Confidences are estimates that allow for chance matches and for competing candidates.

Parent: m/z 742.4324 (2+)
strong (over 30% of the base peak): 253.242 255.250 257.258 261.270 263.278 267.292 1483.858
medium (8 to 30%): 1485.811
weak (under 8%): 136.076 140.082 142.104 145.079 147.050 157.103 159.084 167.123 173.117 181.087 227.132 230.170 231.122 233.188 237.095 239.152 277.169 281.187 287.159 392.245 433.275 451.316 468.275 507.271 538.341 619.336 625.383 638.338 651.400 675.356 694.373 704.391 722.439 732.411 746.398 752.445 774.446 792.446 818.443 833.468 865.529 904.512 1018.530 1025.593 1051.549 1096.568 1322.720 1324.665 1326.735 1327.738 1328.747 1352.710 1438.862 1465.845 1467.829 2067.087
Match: [+304.2071]-QADLTAEK[+304.2071]
Probability: 90%
Formula: C52[13C]14H112N12[15N]4O21; Precursor error: -2.5 ppm; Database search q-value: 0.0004; Measured neutral mass: 1482.850 Da; Order not shown by the fragments: A2-D3
Ions assigned: precursor 1483.86 | b(3) 619.34 | b(5) 833.47 | b(4) 732.41 | y(5) 865.53 | y(3) 651.40 | y(1) 451.32 | y(4) 752.45 | b(6) 904.51 | b(1) 433.28

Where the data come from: Species: Cricetulus griseus. Recorded for this sample: run type: fraction series; strain: CHO-K1 GS; material: cells; extract: tryptic peptides, high pH reversed-phase fraction; fraction: fraction 2. Proteins were subjected to digestion with trypsin. Which instrument? timsTOF Pro.